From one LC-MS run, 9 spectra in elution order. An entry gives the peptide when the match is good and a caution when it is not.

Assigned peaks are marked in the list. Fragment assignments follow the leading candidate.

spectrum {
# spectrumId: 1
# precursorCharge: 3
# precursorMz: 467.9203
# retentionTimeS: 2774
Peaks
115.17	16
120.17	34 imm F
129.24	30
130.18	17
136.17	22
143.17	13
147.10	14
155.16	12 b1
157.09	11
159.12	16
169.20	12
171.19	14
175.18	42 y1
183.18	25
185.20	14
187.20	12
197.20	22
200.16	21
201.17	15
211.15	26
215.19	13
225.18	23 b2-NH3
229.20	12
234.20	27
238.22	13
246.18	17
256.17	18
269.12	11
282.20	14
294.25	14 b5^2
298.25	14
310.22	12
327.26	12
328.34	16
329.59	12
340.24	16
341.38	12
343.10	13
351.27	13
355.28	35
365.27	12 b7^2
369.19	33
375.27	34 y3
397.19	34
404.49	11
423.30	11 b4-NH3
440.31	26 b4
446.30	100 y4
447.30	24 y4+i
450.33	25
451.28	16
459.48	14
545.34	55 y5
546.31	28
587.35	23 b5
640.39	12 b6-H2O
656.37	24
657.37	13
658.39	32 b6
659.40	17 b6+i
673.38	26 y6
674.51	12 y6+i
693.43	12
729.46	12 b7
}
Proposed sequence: [+26.0157]-KSTPFAAQVAAER
Assignment confidence: 0.85
Runners-up: n/a
Modified residues: an acetaldehyde adduct on the N-terminus
Share of listed intensity explained: 40%

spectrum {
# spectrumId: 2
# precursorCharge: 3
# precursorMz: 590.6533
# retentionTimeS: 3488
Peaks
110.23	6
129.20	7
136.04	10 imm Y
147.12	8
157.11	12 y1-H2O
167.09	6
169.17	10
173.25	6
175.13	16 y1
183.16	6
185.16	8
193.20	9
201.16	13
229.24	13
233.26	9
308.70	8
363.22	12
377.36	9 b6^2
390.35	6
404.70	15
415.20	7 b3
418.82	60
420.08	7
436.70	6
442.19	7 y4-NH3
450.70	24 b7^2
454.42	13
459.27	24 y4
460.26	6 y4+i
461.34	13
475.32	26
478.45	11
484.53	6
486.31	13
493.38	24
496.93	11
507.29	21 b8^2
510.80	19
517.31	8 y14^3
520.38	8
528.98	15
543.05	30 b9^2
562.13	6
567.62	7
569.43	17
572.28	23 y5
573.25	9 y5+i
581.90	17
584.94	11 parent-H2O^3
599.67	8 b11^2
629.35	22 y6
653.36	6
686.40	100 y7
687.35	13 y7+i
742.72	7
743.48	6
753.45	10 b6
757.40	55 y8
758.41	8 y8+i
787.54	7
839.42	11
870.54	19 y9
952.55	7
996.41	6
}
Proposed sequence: GYH[+57.0215]KPIM[+15.9949]LAGGIGNIR
Assignment confidence: 0.40
Runners-up: [+57.0215]-GYHKPIM[+15.9949]LAGGIGNIR - 0.25; GYHK[+57.0215]PIM[+15.9949]LAGGIGNIR - 0.10
The fragments leave the site open.

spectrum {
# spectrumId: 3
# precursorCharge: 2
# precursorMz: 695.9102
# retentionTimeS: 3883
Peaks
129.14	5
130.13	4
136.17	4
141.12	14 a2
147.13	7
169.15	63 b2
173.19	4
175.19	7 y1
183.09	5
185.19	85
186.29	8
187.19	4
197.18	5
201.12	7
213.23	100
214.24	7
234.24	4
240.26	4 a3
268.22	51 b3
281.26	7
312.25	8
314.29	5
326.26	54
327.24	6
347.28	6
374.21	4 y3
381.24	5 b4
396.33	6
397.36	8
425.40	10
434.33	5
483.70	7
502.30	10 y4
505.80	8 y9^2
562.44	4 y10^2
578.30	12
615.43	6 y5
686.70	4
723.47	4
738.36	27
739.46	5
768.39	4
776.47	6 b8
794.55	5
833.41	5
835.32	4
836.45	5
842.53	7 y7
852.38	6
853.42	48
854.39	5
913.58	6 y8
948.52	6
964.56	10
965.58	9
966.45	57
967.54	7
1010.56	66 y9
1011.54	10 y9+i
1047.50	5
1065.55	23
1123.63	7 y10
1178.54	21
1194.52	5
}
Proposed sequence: [+26.0157]-AAVLPANLIQAQR
Assignment confidence: 0.80
Runners-up: n/a

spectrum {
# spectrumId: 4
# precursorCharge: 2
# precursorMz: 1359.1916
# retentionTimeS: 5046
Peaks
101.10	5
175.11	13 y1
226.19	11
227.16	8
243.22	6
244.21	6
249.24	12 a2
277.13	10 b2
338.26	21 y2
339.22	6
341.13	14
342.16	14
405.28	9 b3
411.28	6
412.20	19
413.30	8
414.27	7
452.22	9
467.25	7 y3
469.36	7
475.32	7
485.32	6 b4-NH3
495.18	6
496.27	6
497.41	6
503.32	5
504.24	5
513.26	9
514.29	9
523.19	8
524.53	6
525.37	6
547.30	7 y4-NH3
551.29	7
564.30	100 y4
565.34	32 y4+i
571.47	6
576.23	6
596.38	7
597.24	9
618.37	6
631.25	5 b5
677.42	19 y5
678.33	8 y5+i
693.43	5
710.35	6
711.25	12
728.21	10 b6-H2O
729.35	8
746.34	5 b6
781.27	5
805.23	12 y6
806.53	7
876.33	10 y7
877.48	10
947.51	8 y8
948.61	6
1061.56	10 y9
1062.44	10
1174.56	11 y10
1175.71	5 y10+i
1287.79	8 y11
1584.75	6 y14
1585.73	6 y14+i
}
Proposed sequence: LYQPQ[+0.9840]DATTNPSLILNAAQIPEYR
Assignment confidence: 0.70
Runners-up: LYQ[+0.9840]PQDATTNPSLILNAAQIPEYR - 0.20
The fragments leave the site open.

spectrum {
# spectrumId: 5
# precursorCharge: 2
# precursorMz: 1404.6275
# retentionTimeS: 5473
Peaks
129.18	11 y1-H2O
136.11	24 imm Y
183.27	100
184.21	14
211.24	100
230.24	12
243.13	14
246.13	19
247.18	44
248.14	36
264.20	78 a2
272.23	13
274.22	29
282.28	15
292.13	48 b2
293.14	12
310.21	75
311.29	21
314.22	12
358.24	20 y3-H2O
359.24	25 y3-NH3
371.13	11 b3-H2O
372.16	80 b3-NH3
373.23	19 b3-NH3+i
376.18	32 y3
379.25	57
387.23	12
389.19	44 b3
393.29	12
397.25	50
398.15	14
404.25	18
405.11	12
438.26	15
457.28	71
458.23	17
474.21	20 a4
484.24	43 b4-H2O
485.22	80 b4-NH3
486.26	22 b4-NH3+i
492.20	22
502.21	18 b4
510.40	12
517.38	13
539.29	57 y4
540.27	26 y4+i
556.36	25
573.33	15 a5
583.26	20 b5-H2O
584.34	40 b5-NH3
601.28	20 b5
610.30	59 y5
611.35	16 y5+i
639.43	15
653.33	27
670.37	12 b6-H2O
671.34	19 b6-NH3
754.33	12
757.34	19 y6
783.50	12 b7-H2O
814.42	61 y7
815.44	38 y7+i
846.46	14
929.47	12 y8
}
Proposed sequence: QYPIVSIEDGLDESDW[+31.9898]DGFAYQTK
Assignment confidence: 0.35
Runners-up: n/a

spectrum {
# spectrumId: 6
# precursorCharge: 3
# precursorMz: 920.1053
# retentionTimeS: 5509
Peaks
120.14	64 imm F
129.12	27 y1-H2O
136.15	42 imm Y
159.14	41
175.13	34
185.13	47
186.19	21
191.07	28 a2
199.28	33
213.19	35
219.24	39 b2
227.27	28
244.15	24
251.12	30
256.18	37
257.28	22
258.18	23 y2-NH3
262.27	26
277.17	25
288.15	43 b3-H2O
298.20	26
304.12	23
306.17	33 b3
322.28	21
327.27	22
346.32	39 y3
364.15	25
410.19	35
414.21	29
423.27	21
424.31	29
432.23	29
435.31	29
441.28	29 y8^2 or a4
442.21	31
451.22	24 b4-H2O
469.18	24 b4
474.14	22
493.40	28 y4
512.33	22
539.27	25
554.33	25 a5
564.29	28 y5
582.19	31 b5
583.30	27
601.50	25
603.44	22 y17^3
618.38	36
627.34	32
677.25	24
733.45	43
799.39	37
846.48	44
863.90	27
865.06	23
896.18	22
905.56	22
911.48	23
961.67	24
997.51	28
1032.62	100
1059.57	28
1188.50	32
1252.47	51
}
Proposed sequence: FASYLIAAIQQATGGHC[+57.0215]STSEAM[+15.9949]AQK via the M+1 peak
Assignment confidence: 0.85
Runners-up: n/a
Modified residues: carbamidomethylation on C17 and oxidation on M23
Share of listed intensity explained: 28%

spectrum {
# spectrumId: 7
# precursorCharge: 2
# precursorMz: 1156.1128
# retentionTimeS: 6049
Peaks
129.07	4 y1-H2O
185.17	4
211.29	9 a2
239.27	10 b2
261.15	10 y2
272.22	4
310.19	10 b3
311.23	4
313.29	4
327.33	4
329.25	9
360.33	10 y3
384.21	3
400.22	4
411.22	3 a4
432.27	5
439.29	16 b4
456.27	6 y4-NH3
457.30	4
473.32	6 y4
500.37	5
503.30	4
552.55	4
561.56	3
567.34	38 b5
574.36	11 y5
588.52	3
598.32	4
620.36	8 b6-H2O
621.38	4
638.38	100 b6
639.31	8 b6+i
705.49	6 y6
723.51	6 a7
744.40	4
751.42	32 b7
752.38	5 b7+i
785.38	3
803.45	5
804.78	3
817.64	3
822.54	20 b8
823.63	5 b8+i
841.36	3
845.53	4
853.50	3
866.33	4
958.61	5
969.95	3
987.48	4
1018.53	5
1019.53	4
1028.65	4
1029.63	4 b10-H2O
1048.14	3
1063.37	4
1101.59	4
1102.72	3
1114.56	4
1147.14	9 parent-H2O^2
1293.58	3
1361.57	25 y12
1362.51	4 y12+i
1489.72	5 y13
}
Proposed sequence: [+26.0157]-VLAEQALAQPTTDELMTLVNK
Assignment confidence: 0.90
Runners-up: n/a
Modified residues: an acetaldehyde adduct on the N-terminus
Share of listed intensity explained: 71%

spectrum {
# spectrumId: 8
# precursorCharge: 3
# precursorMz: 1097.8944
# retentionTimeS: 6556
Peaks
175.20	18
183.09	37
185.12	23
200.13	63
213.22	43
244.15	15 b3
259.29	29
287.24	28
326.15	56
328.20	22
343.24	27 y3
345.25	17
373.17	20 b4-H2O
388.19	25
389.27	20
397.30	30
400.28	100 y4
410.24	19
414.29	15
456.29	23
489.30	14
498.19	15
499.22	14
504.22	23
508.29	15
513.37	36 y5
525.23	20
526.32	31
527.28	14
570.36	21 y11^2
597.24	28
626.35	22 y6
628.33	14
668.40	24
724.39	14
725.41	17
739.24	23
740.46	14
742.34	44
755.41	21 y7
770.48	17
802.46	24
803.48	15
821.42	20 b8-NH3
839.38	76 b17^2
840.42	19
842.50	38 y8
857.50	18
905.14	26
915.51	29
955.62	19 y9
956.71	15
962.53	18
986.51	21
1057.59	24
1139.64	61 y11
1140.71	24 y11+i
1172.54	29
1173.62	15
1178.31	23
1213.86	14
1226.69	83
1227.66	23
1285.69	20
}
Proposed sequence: GVSFFNSVGGNIVAQVTGMGDNPSLSELIGPVK via the M+1 peak
Assignment confidence: 0.70
Runners-up: GVSFFN[+0.9840]SVGGNIVAQVTGMGDNPSLSELIGPVK - 0.15
The 1 Da shift has two readings: isotope or deamidation.

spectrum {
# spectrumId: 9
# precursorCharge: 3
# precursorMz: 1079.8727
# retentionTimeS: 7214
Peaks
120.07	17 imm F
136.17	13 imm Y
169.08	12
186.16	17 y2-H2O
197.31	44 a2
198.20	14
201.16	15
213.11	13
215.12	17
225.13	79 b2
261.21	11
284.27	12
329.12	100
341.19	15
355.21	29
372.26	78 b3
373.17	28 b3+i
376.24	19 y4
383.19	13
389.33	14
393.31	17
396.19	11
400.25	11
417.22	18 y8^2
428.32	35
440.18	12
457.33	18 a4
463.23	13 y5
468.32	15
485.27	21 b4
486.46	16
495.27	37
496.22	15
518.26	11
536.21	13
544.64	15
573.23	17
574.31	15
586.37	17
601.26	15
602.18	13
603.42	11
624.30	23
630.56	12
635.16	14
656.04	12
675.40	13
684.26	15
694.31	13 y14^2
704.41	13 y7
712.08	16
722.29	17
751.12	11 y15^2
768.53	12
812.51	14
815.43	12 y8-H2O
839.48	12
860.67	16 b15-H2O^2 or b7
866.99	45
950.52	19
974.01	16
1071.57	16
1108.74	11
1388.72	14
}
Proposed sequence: [+26.0157]-VVFLPDYC[+57.0215]VSAAEM[+15.9949]LIPAADISEQISTAGK
Assignment confidence: 0.40
Runners-up: n/a

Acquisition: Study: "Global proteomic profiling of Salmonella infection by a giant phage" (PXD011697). The sample: organism: Salmonella enterica serovar Typhimurium; material: cells; medium: M9CA medium with glucose. Protease for the digest: trypsin. MS used: Orbitrap Fusion Lumos. The fragment scans are low resolution (about ±0.5 m/z).